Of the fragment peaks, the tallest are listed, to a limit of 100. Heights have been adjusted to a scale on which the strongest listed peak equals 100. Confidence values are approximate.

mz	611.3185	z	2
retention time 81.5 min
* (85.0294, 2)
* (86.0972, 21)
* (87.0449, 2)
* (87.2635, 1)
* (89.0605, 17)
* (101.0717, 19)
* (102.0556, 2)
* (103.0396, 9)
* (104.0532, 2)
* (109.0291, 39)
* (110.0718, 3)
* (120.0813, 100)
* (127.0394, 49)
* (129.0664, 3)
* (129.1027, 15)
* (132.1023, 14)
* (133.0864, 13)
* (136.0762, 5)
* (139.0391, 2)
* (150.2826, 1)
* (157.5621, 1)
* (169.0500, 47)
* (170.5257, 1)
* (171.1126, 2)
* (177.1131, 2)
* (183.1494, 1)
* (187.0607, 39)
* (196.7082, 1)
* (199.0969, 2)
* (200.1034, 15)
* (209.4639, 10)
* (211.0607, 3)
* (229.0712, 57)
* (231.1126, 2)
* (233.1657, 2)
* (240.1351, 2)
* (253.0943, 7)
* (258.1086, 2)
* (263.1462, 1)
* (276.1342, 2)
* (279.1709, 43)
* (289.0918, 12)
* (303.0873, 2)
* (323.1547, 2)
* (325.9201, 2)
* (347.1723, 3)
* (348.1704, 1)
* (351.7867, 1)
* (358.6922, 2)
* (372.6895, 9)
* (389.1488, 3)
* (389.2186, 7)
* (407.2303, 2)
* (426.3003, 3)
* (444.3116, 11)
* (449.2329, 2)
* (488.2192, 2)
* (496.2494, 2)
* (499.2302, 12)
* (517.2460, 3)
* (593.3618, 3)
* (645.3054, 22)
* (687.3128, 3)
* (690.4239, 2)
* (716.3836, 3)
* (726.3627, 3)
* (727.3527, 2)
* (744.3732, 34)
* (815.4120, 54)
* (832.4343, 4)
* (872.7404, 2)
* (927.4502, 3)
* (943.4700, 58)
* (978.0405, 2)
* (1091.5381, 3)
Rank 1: KQMEQVAQFL [99%]
PTMs: none; Elemental formula: C54H88N14O16S; Matched intensity: 53%; Bonds covered: 6 of 9; Precursor neutral mass: 1220.622 Da
Explained peaks: [(86.0972, "imm(L/I)"), (101.0717, "imm(Q)"), (102.0556, "imm(E)"), (104.0532, "imm(M)"), (120.0813, "imm(F)"), (132.1023, "y(1)"), (171.1126, "VA internal"), (200.1034, "AQ internal"), (240.1351, "b(2)-NH3"), (258.1086, "EQ internal"), (276.1342, "QF internal"), (279.1709, "y(2)"), (323.1547, "b(5)^2"), (347.1723, "AQF internal"), (372.6895, "b(6)^2"), (389.1488, "QME internal"), (389.2186, "y(3)-H2O"), (407.2303, "y(3)"), (488.2192, "MEQV internal"), (499.2302, "b(4)-H2O"), (517.2460, "b(4)"), (645.3054, "b(5)"), (716.3836, "a(6)"), (726.3627, "b(6)-H2O"), (727.3527, "b(6)-NH3"), (744.3732, "b(6)"), (815.4120, "b(7)"), (943.4700, "b(8)")]

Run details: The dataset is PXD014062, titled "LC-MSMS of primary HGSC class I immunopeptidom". In terms of species, the sample is from Homo sapiens. Survey of the MHC class I immunopeptidome of primary high-grade serous ovarian cancer tumors to find tumor-specific antigens, including those from non-exonic and aberrantly expressed sequences. Each tumor was analysed separately, with some tumors injected twice; there are no treatment or control groups. Experimental condition: material: ovarian tumor tissue; clinical group: high-grade serous ovarian carcinoma; extract: MHC class I immunoprecipitated peptides (W6/32). Keep in mind that nobody digested this sample with a protease before measuring it. Note that the instrument was Q Exactive HF.